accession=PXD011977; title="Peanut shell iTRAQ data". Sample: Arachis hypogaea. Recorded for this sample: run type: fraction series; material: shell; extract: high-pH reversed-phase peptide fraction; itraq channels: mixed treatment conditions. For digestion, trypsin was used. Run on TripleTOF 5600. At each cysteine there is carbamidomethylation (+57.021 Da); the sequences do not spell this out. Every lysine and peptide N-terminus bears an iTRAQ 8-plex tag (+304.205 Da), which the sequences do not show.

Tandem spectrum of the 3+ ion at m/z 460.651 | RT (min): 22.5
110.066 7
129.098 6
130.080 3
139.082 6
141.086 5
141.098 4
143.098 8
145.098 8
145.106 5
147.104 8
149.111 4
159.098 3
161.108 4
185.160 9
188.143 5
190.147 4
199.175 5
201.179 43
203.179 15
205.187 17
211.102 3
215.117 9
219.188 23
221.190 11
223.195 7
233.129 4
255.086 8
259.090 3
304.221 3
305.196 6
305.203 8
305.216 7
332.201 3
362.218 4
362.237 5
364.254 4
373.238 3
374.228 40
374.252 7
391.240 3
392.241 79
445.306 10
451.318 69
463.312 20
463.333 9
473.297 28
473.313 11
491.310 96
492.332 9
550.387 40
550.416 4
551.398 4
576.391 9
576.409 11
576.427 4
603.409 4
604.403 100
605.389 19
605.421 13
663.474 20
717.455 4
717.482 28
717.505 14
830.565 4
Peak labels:
m/z 451.318: y1 +K
m/z 550.387: y2 +V
m/z 663.474: y3 +L
m/z 392.241: b1 +S
m/z 491.310: b2 +V
m/z 604.403: b3 +I
m/z 717.482: b4 +I
m/z 830.565: b5 +L
m/z 473.297: b2-H2O
m/z 364.254: a1
m/z 463.312: a2
m/z 576.409: a3
Possible identities:
* SVIILVK - 95%
Molecular formula: C51[13C]14H118N14[15N]2O15 | Calculated monoisotopic mass: 1378.9373 Da | Backbone bonds with an ion: 6 of 6 | Order not shown by the fragments: none